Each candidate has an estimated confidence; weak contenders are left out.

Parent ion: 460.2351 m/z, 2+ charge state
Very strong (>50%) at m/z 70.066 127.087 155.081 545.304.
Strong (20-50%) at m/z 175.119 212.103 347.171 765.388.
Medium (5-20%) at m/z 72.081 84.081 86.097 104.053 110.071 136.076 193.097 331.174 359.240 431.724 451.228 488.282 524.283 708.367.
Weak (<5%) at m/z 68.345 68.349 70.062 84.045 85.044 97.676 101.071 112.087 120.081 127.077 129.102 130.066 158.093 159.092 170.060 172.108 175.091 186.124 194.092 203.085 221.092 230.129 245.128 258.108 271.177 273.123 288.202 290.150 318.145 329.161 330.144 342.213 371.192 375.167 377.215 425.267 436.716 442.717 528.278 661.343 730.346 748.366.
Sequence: GPGYGEALR
Reliability: near certain, 99%
Could also be: none found
Mods: none | Elemental formula: C40H62N12O13 | Calculated monoisotopic mass: 918.4559 Da | Precursor error: -0.3 ppm | Backbone bonds with an ion: 8 of 8 | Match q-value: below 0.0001 | Source protein: DNA photolyase, putative (LtaPh_0903600, A0A640K9A1) | Location: 994-1002 | Protein's organism: Leishmania tarentolae | Neutral mass: 918.456 Da
Assignments: 175.119 y1 +R, 288.202 y2 +L, 359.240 y3 +A, 488.282 y4 +E, 545.304 y5 +G, 708.367 y6 +Y, 765.388 y7 +G, 431.724 y8++ +P, 155.081 b2 +GP, 212.103 b3 +G, 375.167 b4 +Y, 158.093 y1-NH3, 271.177 y2-NH3, 342.213 y3-NH3, 528.278 y5-NH3, 748.366 y7-NH3, 194.092 b3-H2O, 127.087 a2, 347.171 a4, 451.228 prec-H2O++, 193.097 internal GY-CO, 221.092 internal GY, 258.108 internal GEA, 318.145 internal PGY, 371.192 internal GEAL, 70.066 Imm-P, 84.045 Imm-E-H2O, 86.097 Imm-L/I, 112.087 Imm-R-NH3, 136.076 Imm-Y

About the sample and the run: Organisms in this study: Leishmania tarentolae and Trypanosoma cruzi cruzi. The digest was prepared with trypsin. Data were collected with HCD fragmentation on Q Exactive.